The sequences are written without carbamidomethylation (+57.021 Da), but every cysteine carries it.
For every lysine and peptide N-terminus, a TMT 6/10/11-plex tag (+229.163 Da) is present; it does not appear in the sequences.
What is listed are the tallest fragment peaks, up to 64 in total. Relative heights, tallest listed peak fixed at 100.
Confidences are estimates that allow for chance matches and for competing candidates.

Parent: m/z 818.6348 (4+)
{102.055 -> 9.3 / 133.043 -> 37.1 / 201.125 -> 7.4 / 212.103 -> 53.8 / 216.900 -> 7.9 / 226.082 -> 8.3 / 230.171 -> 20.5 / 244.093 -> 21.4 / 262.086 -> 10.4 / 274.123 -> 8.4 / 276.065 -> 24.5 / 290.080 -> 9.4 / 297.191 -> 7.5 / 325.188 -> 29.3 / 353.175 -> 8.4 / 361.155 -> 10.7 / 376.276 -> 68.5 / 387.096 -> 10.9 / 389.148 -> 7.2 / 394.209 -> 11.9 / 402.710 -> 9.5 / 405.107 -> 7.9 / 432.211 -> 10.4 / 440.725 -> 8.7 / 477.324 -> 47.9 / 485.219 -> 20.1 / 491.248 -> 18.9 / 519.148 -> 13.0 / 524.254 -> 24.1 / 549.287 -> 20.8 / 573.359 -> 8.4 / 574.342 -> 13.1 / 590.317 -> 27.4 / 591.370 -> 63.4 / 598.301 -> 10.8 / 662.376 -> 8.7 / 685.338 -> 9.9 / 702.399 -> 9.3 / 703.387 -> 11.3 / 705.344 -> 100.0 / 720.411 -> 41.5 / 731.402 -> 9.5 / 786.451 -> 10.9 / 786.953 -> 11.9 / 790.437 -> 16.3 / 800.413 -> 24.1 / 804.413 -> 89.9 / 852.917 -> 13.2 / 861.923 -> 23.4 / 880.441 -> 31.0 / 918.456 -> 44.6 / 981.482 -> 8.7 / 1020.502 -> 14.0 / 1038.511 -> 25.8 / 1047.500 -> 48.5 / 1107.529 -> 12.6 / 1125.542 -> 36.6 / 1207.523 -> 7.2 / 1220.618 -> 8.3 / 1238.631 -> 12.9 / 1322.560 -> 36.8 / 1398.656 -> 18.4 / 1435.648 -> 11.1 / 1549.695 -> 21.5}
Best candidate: TCVDVNECDLNPNICLSGTCENTK - 99%
Formula: C126[13C]8H221N35[15N]2O49S4
Matched intensity: 88%
Bonds covered: 20 of 23
Species: Rattus norvegicus
Order not shown by the fragments: T1-C2, P12-I14
Identified fragments: y(1) = 376.28; y(2) = 477.32; y(3) = 591.37; y(4) = 720.41; y(5) = 880.44; y(5)^2+ = 440.73; y(6) = 981.48; y(7) = 1038.51; y(8) = 1125.54; y(9) = 1238.63; y(10) = 1398.66; y(13)^2+ = 861.92; b(2) = 491.25; b(3) = 590.32; b(4) = 705.34; b(5) = 804.41; b(6) = 918.46; b(7) = 1047.50; b(8) = 1207.52; b(9) = 1322.56; b(10) = 1435.65; b(11) = 1549.70; y(3)-18 = 573.36; y(3)-17 = 574.34; y(4)-18 = 702.40; y(4)-17 = 703.39; y(5)-17^2+ = 432.21; y(7)-18 = 1020.50; y(8)-18 = 1107.53; y(9)-18 = 1220.62; y(13)-18^2+ = 852.92; int LS = 201.13; int NP = 212.10; int NE-18 = 226.08; int NE = 244.09; int TC = 262.09; int IC = 274.12; int CD = 276.07; int EC = 290.08; int LNP = 325.19; int CLS = 361.16; int ECD-18 = 387.10; int CDL = 389.15; int ECD = 405.11; int PNIC = 485.22; int NECD = 519.15; int PNICL = 598.30; int PNICLS = 685.34; imm(E) = 102.06; imm(C(cam)) = 133.04; cleaved tag = 230.17

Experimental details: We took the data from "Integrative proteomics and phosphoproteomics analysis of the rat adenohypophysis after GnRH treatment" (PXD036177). The sample is from Rattus norvegicus. Conditions of this sample: material: adenohypophysis; multiplexed conditions: negative control and GnRH (gonadorelin) treated. Enzymatic digestion was performed using trypsin. Run on Q Exactive HF, fragmented with HCD.